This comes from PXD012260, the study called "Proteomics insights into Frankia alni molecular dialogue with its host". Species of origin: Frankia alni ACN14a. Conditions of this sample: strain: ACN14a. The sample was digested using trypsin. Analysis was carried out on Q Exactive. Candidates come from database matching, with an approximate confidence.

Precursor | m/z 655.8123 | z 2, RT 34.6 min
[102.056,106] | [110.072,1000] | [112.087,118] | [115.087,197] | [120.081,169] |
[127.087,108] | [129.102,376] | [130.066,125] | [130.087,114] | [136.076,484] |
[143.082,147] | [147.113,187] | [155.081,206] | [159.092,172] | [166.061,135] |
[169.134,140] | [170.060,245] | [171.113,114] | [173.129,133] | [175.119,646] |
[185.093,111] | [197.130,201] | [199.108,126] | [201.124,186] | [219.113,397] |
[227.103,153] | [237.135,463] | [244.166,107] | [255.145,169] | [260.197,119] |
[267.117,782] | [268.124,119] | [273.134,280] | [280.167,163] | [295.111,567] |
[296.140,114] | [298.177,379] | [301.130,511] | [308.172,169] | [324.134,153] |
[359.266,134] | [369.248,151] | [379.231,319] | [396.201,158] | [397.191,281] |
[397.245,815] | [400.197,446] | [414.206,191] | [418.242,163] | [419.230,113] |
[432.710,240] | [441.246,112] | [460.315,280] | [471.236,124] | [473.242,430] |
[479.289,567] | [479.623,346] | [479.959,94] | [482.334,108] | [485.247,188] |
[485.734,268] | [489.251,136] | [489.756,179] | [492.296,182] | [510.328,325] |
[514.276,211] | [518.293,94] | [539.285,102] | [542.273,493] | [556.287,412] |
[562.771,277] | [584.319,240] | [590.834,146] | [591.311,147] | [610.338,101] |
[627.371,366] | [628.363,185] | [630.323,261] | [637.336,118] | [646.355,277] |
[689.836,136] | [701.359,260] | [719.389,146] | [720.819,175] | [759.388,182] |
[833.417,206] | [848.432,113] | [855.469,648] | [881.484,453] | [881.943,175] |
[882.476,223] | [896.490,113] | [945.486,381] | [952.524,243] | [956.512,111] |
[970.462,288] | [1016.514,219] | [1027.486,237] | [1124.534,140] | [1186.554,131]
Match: WPGPGDAPDATAR (90%)
Mods: none | Calculated mass: 1309.6051 Da | Matched intensity: 12% | Source protein: non-specific serine/threonine protein kinase (pknA, Q0RB11)
Peak annotations: 175.12 y1 | 418.24 y4 | 630.32 y6 | 701.36 y7 | 970.46 y10 | 485.73 y10^2 | 1027.49 y11 | 1124.53 y12 | 562.77 y12^2 | 112.09 imm(R-17) | 159.09 imm(W)